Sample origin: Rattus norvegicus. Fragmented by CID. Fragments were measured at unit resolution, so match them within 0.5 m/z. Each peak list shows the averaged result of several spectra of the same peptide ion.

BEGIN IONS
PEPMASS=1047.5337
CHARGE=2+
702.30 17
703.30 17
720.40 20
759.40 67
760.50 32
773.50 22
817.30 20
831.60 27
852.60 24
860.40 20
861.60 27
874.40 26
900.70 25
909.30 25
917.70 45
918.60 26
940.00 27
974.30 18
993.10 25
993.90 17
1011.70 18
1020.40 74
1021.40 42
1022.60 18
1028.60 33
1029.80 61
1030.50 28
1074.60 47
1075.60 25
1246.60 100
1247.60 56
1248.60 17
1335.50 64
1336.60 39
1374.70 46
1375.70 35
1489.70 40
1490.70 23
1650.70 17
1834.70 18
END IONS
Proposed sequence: FLNTEDKGDSLDSVEALIK
ID confidence: very strong, 99%
Theoretical neutral mass: 2093.0528 Da | Bonds covered: 11 of 18 | Protein match: Spectrin alpha chain, non-erythrocytic 1 (Sptan1, P16086) | Order taken from the database: F1-L2, T4-E5, G8-D9, S10-L11, S13-E15, I18-K19
Fragment matches: [(702.30, "b6-H2O"), (703.30, "b6-NH3"), (720.40, "b6"), (759.40, "y7"), (760.50, "y7 isotope"), (860.40, "y16++"), (861.60, "b16++"), (874.40, "y8"), (917.70, "y17++"), (974.30, "y18++ or b18++"), (1020.40, "b9"), (1021.40, "b9 isotope"), (1074.60, "y10"), (1075.60, "y10 isotope"), (1246.60, "y12"), (1247.60, "y12 isotope"), (1335.50, "b12"), (1336.60, "b12 isotope"), (1374.70, "y13"), (1375.70, "y13 isotope"), (1489.70, "y14"), (1490.70, "y14 isotope"), (1650.70, "b15"), (1834.70, "b17")]